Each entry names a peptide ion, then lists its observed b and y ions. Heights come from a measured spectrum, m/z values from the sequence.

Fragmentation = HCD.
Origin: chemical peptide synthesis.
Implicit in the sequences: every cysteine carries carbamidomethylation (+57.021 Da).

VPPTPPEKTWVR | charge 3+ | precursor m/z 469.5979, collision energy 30
175.119 3 y1
197.128 9 b2
274.187 1 y2
281.161 1 y4^2+
345.208 1 y5^2+
458.256 11 y7^2+
460.267 5 y3
506.782 100 y8^2+
557.306 7 y9^2+
561.314 8 y4
605.833 18 y10^2+
654.359 15 y11^2+
689.409 3 y5
818.452 2 y6
915.505 11 y7
1012.557 12 y8
1113.605 1 y9

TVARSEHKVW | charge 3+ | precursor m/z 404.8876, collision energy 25
201.123 9 b2
205.097 5 y1
214.634 1 b4^2+
258.150 1 b5^2+
272.160 1 b3
285.163 1 y4^2+
304.166 4 y2
322.672 1 b6^2+
391.201 1 b7^2+
428.262 1 b4
432.261 2 y3
455.249 7 b8^2+
471.251 1 y7^2+
504.783 8 b9^2+
506.770 100 y8^2+
515.294 1 b5
556.304 21 y9^2+
569.319 2 y4
644.336 1 b6
698.362 1 y5
781.395 1 b7
785.394 1 y6
909.490 1 b8

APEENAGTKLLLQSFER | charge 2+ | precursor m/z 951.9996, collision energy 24
169.097 7 b2
175.119 31 y1
298.140 11 b3
304.162 7 y2
427.182 17 b4
451.230 7 y3
538.262 33 y4
541.225 31 b5
612.262 37 b6
646.372 4 y11^2+
666.321 39 y5
669.284 6 b7
681.891 10 y12^2+
738.912 56 y13^2+
770.332 10 b8
779.405 51 y6
803.433 74 y14^2+
867.955 59 y15^2+
892.489 53 y7
898.427 34 b9
916.481 100 y16^2+
1005.573 61 y8
1011.511 29 b10
1124.595 27 b11
1133.668 28 y9
1237.679 22 b12
1291.737 61 y11
1362.774 26 y12
1365.737 19 b13
1476.817 20 y13
1599.838 4 b15
1605.859 6 y14
1728.880 17 b16
1734.902 7 y15